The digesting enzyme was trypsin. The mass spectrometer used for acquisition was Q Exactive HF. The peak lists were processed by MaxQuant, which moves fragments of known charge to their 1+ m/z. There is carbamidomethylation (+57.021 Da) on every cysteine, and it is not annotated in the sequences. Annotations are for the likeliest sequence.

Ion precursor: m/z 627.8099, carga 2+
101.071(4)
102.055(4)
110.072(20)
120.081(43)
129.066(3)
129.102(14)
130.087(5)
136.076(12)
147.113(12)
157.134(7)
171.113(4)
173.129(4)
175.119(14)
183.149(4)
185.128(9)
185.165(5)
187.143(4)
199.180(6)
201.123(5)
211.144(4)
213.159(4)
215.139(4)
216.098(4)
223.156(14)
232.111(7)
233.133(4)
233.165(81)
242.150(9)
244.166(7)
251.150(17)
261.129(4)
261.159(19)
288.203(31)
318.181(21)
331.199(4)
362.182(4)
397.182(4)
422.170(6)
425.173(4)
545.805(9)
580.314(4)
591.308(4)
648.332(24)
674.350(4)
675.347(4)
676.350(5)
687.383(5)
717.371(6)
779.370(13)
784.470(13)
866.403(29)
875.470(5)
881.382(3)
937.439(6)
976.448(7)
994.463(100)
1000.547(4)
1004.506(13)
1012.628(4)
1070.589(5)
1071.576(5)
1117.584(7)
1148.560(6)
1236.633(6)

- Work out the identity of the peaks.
  101.071 (internal GA-CO) | 120.081 (F immonium) | 129.066 (internal GA) | 171.113 (internal IG) | 175.119 (y1) | 216.098 (internal GAS) | 233.165 (a2) | 242.150 (internal IGA) | 261.159 (b2) | 288.203 (y2) | 318.181 (b3) | 591.308 (y5) | 648.332 (y6) | 779.370 (y7) | 866.403 (y8) | 937.439 (y9) | 976.448 (y10-H2O) | 994.463 (y10)

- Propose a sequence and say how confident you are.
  {"FIGASMGTSDLR": "very high, 99%"}

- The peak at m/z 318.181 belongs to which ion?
  The identity of the m/z 318.181 peak is b3: the first 3 residues (FIG), charge 1+.